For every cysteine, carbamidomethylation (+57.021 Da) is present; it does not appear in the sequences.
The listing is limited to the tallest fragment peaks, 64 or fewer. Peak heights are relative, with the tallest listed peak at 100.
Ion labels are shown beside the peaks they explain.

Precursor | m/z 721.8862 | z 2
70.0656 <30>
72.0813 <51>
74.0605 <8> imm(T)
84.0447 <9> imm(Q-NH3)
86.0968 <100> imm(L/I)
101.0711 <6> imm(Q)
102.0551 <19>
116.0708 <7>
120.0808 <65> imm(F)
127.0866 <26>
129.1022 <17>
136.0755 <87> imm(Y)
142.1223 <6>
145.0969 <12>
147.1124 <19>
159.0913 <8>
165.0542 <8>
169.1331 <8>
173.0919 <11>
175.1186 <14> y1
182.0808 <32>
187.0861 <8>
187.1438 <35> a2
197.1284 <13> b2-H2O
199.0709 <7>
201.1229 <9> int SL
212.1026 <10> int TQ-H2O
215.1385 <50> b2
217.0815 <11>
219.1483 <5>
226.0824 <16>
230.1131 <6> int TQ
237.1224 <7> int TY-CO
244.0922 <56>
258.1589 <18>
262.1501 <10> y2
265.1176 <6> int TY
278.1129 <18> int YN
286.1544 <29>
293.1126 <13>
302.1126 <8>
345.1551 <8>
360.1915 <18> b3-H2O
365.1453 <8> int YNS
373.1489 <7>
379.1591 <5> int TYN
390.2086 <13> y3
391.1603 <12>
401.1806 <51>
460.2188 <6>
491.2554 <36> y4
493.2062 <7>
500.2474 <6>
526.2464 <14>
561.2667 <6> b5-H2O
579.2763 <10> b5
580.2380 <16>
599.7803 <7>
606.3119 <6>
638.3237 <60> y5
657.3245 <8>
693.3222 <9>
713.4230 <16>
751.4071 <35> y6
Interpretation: LTYNSLLFTQSR - 99%
Theoretical neutral mass: 1441.7565 Da | Precursor error: +0.9 ppm | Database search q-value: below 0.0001 | From protein: Alpha-aminoadipate reductase (CNAG_03588, J9VYK4) | Position in protein: 208-219 | Organism: Cryptococcus neoformans | Observed mass: 1441.758 Da | Residues whose order the peaks leave open: L1-T2, Y3-S5

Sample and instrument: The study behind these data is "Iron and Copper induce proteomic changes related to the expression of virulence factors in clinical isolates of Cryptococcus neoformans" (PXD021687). Sample organism: Cryptococcus neoformans VNI. Proteolysis was carried out with trypsin. MS/MS acquired on Q Exactive HF.